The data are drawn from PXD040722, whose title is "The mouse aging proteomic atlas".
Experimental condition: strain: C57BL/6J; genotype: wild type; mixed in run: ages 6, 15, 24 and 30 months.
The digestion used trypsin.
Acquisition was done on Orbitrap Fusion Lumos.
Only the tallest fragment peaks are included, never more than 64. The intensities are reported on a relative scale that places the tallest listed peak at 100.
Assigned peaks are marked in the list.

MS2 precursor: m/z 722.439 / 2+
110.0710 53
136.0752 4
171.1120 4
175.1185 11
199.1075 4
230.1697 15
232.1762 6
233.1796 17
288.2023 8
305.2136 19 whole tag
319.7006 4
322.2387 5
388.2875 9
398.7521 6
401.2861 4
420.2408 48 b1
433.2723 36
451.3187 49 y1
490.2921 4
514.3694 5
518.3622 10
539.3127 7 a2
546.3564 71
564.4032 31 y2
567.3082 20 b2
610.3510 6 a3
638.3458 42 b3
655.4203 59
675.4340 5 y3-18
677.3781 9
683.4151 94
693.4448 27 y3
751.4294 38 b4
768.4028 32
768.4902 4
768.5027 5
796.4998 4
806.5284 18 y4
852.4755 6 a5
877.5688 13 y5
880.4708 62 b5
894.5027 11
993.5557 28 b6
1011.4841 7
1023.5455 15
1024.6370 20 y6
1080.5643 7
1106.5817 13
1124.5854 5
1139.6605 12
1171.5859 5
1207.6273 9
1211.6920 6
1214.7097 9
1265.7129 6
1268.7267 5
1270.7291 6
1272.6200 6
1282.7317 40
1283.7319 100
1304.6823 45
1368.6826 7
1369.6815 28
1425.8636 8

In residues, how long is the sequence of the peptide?
7 residues.

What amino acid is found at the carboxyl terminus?
Lysine, i.e. K.

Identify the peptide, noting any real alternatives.
#1 [TMTpro]-DFALELK[TMTpro] [secure]

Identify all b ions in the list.
b1, b2, b3, b4, b5 and b6.